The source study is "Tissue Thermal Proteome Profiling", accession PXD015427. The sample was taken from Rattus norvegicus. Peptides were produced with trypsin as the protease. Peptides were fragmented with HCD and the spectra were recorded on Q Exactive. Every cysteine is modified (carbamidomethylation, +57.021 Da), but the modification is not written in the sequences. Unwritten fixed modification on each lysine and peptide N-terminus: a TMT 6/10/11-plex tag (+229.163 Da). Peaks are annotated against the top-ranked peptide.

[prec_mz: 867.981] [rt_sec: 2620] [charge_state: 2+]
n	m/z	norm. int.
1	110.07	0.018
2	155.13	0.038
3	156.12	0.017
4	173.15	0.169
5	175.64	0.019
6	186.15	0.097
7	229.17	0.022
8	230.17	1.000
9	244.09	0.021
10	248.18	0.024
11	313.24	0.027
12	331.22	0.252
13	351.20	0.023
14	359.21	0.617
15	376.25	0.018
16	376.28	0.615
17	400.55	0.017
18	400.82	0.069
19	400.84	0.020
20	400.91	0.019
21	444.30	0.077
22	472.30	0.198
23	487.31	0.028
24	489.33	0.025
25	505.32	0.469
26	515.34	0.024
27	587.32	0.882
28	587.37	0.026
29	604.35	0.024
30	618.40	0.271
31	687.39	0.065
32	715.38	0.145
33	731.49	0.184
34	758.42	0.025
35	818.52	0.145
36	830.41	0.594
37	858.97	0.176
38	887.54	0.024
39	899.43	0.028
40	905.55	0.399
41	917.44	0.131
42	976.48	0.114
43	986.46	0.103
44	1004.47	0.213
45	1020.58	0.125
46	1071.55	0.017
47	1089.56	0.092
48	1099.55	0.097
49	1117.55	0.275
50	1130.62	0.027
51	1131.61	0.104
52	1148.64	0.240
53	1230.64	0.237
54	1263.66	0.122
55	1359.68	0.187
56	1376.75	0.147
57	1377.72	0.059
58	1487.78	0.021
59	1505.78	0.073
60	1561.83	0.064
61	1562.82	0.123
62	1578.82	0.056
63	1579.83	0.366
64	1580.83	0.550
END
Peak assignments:
* 376.28 = y1 +K
* 505.32 = y2 +E
* 618.40 = y3 +I
* 731.49 = y4 +L
* 818.52 = y5 +S
* 905.55 = y6 +S
* 1020.58 = y7 +D
* 1148.64 = y8 +Q
* 1263.66 = y9 +D
* 1376.75 = y10 +L
* 359.21 = b1 +E
* 472.30 = b2 +L
* 587.32 = b3 +D
* 715.38 = b4 +Q
* 830.41 = b5 +D
* 917.44 = b6 +S
* 1004.47 = b7 +S
* 1117.55 = b8 +L
* 1230.64 = b9 +I
* 1359.68 = b10 +E
* 487.31 = y2-H2O
* 887.54 = y6-H2O
* 1130.62 = y8-H2O
* 1131.61 = y8-NH3
* 899.43 = b6-H2O
* 986.46 = b7-H2O
* 1099.55 = b8-H2O
* 331.22 = a1
* 444.30 = a2
* 687.39 = a4
* 976.48 = a7
* 1089.56 = a8
* 858.97 = p-H2O^2+
* 244.09 = int DQ
* 230.17 = intact tag
Peptide candidates:
  ELDQDSSLIEK [high, 99%]
Mods: only the fixed ones
Chemical formula: C69[13C]8H129N15[15N]2O27
Theoretical neutral mass: 1733.9453 Da
Matched intensity: 80%
Bond coverage: 10 of 10
Observed mass: 1733.947 Da